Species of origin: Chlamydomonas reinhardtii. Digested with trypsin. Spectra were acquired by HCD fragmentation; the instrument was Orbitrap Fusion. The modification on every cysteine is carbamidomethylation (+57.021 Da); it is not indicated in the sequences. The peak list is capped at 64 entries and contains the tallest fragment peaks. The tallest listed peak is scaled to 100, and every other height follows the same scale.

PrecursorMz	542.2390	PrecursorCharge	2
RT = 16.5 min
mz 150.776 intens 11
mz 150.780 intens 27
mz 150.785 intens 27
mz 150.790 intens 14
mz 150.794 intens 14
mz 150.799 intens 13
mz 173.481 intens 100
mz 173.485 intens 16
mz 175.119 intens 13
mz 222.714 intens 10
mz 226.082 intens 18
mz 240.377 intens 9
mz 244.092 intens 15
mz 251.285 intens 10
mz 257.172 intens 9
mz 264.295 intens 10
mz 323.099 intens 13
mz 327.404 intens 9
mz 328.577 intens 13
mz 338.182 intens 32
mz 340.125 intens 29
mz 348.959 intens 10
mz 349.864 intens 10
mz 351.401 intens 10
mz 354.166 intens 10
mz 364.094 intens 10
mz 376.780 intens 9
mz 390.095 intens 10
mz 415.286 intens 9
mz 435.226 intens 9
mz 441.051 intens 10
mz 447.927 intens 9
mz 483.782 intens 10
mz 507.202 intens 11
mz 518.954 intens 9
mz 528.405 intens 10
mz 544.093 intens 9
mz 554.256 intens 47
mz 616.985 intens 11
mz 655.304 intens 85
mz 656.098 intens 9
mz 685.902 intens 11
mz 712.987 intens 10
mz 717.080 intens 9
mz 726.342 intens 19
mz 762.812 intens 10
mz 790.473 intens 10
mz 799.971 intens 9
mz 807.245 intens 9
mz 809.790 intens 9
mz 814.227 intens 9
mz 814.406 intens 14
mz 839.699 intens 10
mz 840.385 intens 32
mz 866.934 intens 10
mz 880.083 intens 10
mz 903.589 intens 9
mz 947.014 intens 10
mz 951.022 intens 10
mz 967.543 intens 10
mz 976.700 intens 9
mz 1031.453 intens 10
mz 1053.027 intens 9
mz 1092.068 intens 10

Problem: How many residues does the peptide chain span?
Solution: 9 amino acid residues.

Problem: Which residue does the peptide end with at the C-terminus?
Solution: Arginine (R)

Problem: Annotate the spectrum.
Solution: y5 (655.304) | y4 (554.256) | y2 (338.182) | y7 (840.385) | b3-H2O (340.125) | y6 (726.342) | b2-H2O (226.082) | b2 (244.092) | y1 (175.119)

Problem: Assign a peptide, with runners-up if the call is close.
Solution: ENNATSEYR, near certain, 99%

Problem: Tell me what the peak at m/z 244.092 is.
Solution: That peak, m/z 244.092, is b2: the first 2 residues (EN), charge 1+.

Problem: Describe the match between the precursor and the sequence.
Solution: The error is +0.5 ppm relative to the theoretical m/z of 542.2387.

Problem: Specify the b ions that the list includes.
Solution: b2.

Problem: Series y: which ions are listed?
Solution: y1, y2, y4, y5, y6 and y7.